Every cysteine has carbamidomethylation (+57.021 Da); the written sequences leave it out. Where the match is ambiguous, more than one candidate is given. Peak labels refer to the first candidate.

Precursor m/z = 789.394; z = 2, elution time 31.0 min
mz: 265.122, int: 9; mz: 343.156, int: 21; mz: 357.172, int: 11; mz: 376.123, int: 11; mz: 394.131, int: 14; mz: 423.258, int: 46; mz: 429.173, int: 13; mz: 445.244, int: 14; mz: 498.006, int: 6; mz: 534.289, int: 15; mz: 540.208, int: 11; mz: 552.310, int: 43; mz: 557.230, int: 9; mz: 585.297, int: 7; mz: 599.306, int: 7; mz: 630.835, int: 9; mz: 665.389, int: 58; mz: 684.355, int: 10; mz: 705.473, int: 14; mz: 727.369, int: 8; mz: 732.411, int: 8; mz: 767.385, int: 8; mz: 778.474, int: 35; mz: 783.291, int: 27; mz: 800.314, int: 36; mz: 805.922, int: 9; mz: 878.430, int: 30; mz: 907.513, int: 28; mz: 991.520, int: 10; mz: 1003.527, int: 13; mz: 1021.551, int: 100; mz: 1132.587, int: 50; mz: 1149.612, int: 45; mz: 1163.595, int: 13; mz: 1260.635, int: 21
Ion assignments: 423.258 y3 +YLK; 552.310 y4 +E; 665.389 y5 +L; 778.474 y6 +I; 907.513 y7 +E; 1021.551 y8 +N; 1149.612 y9 +Q; 429.173 b4; 557.230 b5 +Q; 800.314 b7 +NE; 534.289 y4-H2O; 1003.527 y8-H2O; 1132.587 y9-NH3; 1260.635 y10-NH3; 630.835 y10-NH3++; 540.208 b5-NH3; 783.291 b7-NH3
What it could be:
1. [Formyl]-SANQQNEILEYLK [75%]

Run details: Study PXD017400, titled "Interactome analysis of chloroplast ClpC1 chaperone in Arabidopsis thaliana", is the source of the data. The specimen is from Arabidopsis thaliana. The sample: material: rosette leaf, StrepTactin affinity eluate. Protein cleavage by trypsin. Instrument of acquisition: Q Exactive.